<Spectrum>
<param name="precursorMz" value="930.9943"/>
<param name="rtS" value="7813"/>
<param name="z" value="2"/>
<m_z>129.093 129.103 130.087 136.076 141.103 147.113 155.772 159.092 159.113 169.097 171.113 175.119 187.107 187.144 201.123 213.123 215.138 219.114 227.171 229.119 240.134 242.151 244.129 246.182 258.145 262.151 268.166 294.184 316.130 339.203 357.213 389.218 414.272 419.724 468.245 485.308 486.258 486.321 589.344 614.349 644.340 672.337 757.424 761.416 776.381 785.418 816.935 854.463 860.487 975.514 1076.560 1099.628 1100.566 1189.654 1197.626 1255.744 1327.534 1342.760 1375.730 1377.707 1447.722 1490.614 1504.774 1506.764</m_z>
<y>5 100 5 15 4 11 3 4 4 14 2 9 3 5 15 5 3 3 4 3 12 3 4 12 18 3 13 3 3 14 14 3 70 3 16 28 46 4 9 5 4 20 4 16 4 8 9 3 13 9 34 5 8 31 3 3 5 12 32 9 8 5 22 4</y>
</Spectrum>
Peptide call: DLKEWLTDVFEAPAVK, very strong
Modifications: none | Monoisotopic mass: 1859.9669 Da | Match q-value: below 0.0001 | Protein: Restriction endonuclease (Pden_3839, A1B8R1) | Position in protein: 23-38 | Observed mass: 1859.974 Da
Peak identities: 129.103 y1-H2O; 414.272 y4; 486.258 b4; 1076.560 y10; 1375.730 y12; 1189.654 y11; 485.308 y5; 1504.774 y13; 672.337 b5; 258.145 int. KE; 761.416 y7; 468.245 b4-H2O; 201.123 a2; 357.213 b3; 339.203 b3-H2O; 169.097 int. AP; 268.166 int. PAV; 860.487 y8; 240.134 int. APA; 246.182 y2; 147.113 y1; 975.514 y9; 816.935 y14^2; 785.418 b6; 1100.566 b9; 1447.722 b12; 130.087 y1-NH3; 614.349 y6; 187.144 int. LT-CO; 644.340 a5; 757.424 a6; 159.092 immonium W; 141.103 int. AP-CO; 229.119 b2; 316.130 int. EW; 215.138 int. LT; 171.113 int. AV

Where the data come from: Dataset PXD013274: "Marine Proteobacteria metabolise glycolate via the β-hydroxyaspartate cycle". Sample species: Paracoccus denitrificans PD1222. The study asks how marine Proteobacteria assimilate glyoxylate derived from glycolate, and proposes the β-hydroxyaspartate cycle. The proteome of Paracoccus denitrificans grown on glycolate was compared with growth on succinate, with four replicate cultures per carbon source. Proteins were subjected to digestion with trypsin. Mass spectrometer used: Q Exactive.